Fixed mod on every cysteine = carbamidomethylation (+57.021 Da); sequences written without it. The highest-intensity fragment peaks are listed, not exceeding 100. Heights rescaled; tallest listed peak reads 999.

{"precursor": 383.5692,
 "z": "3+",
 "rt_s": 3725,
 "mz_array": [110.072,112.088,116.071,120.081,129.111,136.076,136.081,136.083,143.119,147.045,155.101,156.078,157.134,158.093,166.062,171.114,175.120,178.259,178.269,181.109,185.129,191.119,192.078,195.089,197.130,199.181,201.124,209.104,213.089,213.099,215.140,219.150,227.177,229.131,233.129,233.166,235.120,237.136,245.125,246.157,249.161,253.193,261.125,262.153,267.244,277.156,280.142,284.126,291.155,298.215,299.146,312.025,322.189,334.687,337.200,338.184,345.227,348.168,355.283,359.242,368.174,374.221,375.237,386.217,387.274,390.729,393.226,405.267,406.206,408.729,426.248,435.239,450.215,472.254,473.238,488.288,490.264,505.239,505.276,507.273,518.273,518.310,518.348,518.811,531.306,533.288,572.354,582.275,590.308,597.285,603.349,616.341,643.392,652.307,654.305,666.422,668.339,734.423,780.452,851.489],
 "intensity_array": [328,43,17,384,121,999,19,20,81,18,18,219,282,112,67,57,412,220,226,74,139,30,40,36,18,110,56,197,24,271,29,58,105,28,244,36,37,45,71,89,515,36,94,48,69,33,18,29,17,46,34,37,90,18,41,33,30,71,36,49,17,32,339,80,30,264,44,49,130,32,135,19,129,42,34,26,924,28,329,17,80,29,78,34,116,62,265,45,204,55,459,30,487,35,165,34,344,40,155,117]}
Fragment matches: 110.072 immonium H, 112.088 immonium R-NH3, 157.134 a2, 158.093 y1-NH3, 175.120 y1, 185.129 b2, 280.142 internal AHA, 298.215 b3, 322.189 internal IAH, 387.274 y3, 390.729 y7^2, 393.226 internal AIAH, 426.248 y8^2, 518.310 y10^2, 518.811 y10^2 iso1, 572.354 y5, 643.392 y6, 780.452 y7, 851.489 y8
Peptide matches:
  LAIAHAGQIVR (confidence 99%)
Chemical formula: C51H89N17O13 | Calculated monoisotopic mass: 1147.6826 Da | Mass error: +2.8 ppm | Share of listed intensity explained: 25% | Bonds covered: 8 of 10 | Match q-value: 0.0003 | Protein: Transcriptional regulator protein, AsnC/GntR family (RHE_PC00043, Q2K186) | Location: 205-215 | Taxon: Rhizobium etli | Observed mass: 1147.686 Da

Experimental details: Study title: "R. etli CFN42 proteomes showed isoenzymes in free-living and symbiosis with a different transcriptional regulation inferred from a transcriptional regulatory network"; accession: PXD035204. In terms of species, the sample is from Rhizobium etli CFN 42. The proteins had been digested by trypsin. These are HCD spectra acquired on LTQ.